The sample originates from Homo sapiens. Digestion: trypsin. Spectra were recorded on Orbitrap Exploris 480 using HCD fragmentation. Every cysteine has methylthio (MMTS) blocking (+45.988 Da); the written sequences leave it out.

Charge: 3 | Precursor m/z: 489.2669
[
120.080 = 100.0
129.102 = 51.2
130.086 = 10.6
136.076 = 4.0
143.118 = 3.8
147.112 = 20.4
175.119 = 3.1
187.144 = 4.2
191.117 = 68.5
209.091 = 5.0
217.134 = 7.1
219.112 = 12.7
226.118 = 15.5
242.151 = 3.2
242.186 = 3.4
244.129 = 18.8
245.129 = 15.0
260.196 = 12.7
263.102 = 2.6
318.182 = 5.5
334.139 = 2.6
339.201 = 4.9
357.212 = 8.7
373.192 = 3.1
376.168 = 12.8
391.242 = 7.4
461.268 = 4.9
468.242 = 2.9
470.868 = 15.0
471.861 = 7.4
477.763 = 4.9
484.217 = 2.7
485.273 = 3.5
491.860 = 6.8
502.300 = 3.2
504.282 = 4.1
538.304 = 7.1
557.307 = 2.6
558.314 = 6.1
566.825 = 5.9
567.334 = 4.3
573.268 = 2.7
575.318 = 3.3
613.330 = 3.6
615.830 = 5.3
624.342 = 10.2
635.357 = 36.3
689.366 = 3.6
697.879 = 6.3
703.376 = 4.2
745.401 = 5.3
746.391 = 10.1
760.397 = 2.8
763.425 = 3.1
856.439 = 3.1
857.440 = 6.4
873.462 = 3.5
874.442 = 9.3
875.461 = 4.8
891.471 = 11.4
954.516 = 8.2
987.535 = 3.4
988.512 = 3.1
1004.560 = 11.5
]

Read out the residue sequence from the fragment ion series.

The neutral mass calculated from the precursor m/z 489.2669 and charge 3+ is 1464.779 Da.

The y series is read from the C-terminus and starts from water plus a proton (19.018):
y1 147.112: +128.094 = K
y2 260.196: +113.084 = L/I
y4 538.304: +278.108 = a gap consistent with D + Y, or F + M
y5 635.357: +97.053 = P
y7 891.471: +256.114 = a gap consistent with Q + Q
y8 1004.560: +113.089 = L/I
Step from the last y ion to MH+: 461.23 = a gap, left open

b series, N-terminal end first, starting from the mass of a proton (1.007):
b2 219.112: +218.105 = a gap consistent with A + F
b3 334.139: +115.027 = D
b5 575.318: +241.179 = a gap consistent with K + L/I
b6 703.376: +128.058 = Q

The complement of y 1004.560 lies 128.09 from b 334.139: K
The complement of y 635.357 lies 128.06 from b 703.376: Q

Reading, N- to C-terminus: <218.105>DKLQQP<278.108>LK (unresolved stretches are given as masses). Any L could be I.

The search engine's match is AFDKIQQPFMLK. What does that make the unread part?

The gap of 218.105 is AF, calculated 218.106.
The gap of 278.108 is FM, calculated 278.109.
Total: 1464.780 Da calculated, 1464.779 Da from the precursor.

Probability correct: 99%
Identified fragments: 120.08 Imm-F, 129.10 y(1)-H2O, 130.09 y(1)-NH3, 147.11 y(1), 191.12 a(2), 217.13 int. PF-CO, 219.11 b(2), 226.12 int. QP, 242.15 int. IQ, 242.19 y(2)-H2O, 244.13 int. DK, 245.13 int. PF, 260.20 y(2), 263.10 int. FD, 318.18 y(5)++, 334.14 b(3), 357.21 int. DKI, 376.17 int. PFM, 485.27 int. DKIQ, 504.28 int. FDKI, 538.30 y(4), 557.31 b(5)-H2O, 558.31 y(9)-NH3++, 566.83 y(9)++, 575.32 b(5), 615.83 y(10)-NH3++, 624.34 y(10)++, 635.36 y(5), 689.37 y(11)-NH3++, 697.88 y(11)++, 703.38 b(6), 746.39 y(6)-NH3, 874.44 y(7)-NH3, 891.47 y(7), 987.54 y(8)-NH3, 1004.56 y(8)